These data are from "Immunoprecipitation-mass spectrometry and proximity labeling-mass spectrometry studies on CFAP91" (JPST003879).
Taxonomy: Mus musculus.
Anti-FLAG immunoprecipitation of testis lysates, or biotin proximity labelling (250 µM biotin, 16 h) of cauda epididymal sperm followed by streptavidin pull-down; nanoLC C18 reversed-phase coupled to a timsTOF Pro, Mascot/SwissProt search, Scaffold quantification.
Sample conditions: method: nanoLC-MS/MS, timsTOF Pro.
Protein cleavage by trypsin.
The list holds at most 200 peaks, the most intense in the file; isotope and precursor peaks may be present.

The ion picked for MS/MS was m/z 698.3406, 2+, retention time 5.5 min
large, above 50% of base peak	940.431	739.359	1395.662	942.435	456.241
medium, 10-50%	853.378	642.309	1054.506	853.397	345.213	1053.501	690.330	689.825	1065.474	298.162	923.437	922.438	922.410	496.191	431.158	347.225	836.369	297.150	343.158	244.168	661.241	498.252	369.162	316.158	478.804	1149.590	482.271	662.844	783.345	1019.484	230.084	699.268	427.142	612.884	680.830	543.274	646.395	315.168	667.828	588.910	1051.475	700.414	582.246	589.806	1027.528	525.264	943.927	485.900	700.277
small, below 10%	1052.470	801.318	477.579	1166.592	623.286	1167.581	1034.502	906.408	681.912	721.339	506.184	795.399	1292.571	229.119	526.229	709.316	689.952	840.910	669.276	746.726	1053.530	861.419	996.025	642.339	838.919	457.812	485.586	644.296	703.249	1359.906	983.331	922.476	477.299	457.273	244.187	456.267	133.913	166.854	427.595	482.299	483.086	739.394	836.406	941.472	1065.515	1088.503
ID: [Carbamidomethyl]-GDILSNPC[Carbamidomethyl]HTPK
Chance of being right: 0.70
Also possible: something else (prob. 0.30)
Measured neutral mass: 1394.667 Da
Marked peaks:
244.168 → y2
345.213 → y3
482.271 → y4
642.309 → y5
739.359 → y6
853.397 → y7
940.431 → y8
1053.501 → y9
1166.592 → y10
343.158 → b3
456.241 → b4
543.274 → b5
1051.475 → b9
526.229 → b9++
721.339 → y6-H2O
836.369 → y7-NH3
922.410 → y8-H2O
1149.590 → y10-NH3
525.264 → b5-H2O
315.168 → a3
689.825 → parent-NH3++
1395.662 → parent
690.330 → parent-NH3++ isotope
1052.470 → b9 isotope